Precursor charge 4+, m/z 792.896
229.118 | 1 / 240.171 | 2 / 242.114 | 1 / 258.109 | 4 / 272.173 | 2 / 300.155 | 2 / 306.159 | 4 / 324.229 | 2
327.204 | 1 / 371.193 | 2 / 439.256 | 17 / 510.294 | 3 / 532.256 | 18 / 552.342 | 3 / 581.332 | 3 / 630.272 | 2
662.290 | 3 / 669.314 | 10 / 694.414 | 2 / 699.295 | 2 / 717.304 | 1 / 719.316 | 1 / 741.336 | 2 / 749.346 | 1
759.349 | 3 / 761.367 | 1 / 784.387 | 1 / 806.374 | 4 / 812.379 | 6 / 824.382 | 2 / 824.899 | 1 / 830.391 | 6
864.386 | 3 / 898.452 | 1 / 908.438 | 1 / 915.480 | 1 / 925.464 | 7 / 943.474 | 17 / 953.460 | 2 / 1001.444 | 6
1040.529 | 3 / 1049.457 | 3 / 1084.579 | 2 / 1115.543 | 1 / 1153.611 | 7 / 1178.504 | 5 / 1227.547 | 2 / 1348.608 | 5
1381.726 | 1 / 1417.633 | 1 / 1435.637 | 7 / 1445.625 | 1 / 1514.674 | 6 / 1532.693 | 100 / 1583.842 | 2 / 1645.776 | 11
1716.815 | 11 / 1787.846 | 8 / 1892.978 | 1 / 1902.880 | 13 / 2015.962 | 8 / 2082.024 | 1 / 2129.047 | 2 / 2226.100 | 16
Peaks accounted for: internal LD = 229.118, internal PSG = 242.114, internal DAA = 258.109, internal LDA = 300.155, y2 = 306.159, internal LLP = 324.229, internal LDAA = 371.193, internal PLLD = 439.256, internal PLLDA = 510.294, y4 = 532.256, internal PLLDAA = 581.332, b7 = 630.272, y5 = 669.314, b8-H2O = 699.295, b8 = 717.304, y6 = 806.374, b9-H2O = 812.379, b9 = 830.391, a10 = 915.480, b10-H2O = 925.464, b10 = 943.474, b11 = 1040.529, y8 = 1049.457, b12 = 1153.611, y9 = 1178.504, y11 = 1348.608, b14 = 1381.726, y12-H2O = 1417.633, y12 = 1435.637, y13-H2O = 1514.674, y13 = 1532.693, y14 = 1645.776, y15 = 1716.815, y16 = 1787.846, y17 = 1902.880, y18 = 2015.962, y19 = 2129.047, y20 = 2226.100
Rank 1: ALSDN[+0.9840]GASLLPLLDAALPSGIENEHHPEMR - highly likely
Molecular formula: C136H218N38O47S | Calculated monoisotopic mass: 3167.5557 Da | Explained intensity: 86% | Cleavages seen: 19 of 29 | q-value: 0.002 | From protein: Anthranilate synthase component 1 (HWQ14_15080, A0A7H8UGC5) | Taxon: Enterobacter cloacae | Observed mass: 3167.555 Da | Residues whose order the peaks leave open: A1-A7, G20-I21, N23-E24, P27-E28, M29-R30

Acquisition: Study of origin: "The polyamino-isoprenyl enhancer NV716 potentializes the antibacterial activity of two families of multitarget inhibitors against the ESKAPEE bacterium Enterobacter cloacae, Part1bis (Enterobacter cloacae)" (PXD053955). The sample derives from Enterobacter cloacae. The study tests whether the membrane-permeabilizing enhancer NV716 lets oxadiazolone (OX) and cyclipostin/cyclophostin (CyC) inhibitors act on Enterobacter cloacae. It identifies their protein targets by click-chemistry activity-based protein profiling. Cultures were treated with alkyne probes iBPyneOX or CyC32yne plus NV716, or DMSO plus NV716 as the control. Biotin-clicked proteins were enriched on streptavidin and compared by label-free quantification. Sample conditions: strain: ATCC 23355; material: cell lysate; extract: streptavidin enrichment of click-labelled proteins. For digestion, trypsin was used. Instrument used: Q Exactive Plus. These are deconvoluted peaks, so an ion of higher charge, the precursor included, can appear at its 1+ m/z.